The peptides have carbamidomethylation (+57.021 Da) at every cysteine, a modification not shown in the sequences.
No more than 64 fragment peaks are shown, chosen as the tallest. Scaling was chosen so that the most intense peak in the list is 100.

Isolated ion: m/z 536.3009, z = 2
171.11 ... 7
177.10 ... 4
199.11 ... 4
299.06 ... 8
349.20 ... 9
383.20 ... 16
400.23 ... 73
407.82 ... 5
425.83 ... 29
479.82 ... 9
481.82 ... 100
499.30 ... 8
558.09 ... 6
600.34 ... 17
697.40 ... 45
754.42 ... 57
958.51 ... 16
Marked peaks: y4 = 400.23 | y5 = 499.30 | y6 = 600.34 | y7 = 697.40 | y7^2 = 349.20 | y8 = 754.42 | y10 = 958.51 | b2 = 171.11 | y4-NH3 = 383.20 | int. PT = 199.11
Assignment: LGFGPTVPGAR
Confidence: very strong, 99%
Competing matches: none found
Chemical formula: C49H78N14O13 | Calculated mass: 1070.5873 Da | Precursor error: -0.0 ppm | Bond coverage: 7 of 10 | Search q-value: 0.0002 | Neutral mass: 1070.587 Da | Stretches of unproven order: P8-R11

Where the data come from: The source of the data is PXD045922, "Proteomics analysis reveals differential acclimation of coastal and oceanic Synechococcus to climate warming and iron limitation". Protein digestion was performed with trypsin. Instrument = Q Exactive.